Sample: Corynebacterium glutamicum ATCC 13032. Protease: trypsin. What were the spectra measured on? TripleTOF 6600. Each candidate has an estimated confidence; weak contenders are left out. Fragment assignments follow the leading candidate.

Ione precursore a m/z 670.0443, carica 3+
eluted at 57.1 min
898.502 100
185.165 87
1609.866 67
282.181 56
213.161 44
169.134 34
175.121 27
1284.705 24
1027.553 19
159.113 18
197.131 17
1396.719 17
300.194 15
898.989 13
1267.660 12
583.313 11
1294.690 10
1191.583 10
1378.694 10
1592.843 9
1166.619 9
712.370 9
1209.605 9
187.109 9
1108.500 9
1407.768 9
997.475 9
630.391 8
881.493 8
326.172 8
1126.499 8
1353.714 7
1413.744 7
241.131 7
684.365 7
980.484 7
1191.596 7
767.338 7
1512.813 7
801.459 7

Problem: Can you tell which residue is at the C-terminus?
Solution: Arginine (R)

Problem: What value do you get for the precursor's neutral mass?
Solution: 2007.111 Da; that is (m/z − 1.00728) times 3.

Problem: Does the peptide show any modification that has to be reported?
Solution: None.

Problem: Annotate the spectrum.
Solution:
internal-VS-28 159.11
y(1) 175.12
a(2) 185.17
internal-VS 187.11
b(2) 213.16
b(3)-18 282.18
b(3) 300.19
internal-PVE 326.17
y(6) 630.39
y(8) 801.46
y(9)-17 881.49
y(9) 898.50
y(10) 1027.55
y(11)-17 1166.62
y(12)-17 1267.66
y(12) 1284.71
y(13)-17 1396.72
y(13) 1413.74
y(14) 1512.81
y(15)-17 1592.84
y(15) 1609.87

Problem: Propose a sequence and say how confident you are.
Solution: LVSVPVETREPGNAGTLIR - 0.99